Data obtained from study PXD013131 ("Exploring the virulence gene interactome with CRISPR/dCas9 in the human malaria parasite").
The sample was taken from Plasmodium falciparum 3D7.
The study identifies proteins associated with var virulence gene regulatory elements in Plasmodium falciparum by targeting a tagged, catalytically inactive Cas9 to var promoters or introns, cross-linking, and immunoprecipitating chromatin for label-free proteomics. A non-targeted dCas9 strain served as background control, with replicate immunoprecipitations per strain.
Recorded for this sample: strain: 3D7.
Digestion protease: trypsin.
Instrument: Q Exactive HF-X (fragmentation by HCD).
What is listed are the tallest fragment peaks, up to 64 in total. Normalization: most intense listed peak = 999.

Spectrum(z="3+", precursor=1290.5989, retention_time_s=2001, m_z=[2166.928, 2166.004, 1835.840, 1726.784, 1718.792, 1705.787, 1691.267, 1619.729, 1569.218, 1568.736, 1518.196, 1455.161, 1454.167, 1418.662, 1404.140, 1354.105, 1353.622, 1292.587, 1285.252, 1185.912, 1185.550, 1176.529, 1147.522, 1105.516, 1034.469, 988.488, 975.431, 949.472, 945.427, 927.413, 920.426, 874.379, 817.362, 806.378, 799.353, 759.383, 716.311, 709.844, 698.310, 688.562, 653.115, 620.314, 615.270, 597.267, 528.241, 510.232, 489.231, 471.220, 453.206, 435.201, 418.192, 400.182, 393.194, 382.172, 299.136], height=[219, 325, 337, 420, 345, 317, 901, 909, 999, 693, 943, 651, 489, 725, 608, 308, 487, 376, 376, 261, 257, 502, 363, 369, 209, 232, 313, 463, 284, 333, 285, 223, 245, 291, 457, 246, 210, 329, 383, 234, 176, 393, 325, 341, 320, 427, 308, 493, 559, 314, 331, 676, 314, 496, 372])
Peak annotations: y3 +MSR 393.194, y5 +QV 620.314, y7 +GE 806.378, y8 +N 920.426, y9 +N 1034.469, y10 +A 1105.516, y11 +A 1176.529, y13 +KN 1418.662, y13^2+ 709.844, y18^2+ 975.431, y28^2+ 1454.167, y30^2+ +GA 1518.196, y31^2+ +T 1568.736, y34^2+ +GST 1691.267, y35^2+ +A 1726.784, b5 418.192, b6 +A 489.231, b20 1705.787, b4-H2O 299.136, b5-H2O 400.182, b6-H2O 471.220, b7-H2O 528.241, b8-H2O 615.270, b9-H2O 716.311, b10-H2O 817.362, b11-H2O 874.379, b12-H2O 945.427, b14-H2O 1147.522
Peptide: GASTTAGSTTGATTGANAVQSKDETADKNAANNGEQVMSR
Estimated confidence: high
Molecular formula: C151H253N51O66S; Error: +0.5 ppm; Bonds covered: 15 of 39; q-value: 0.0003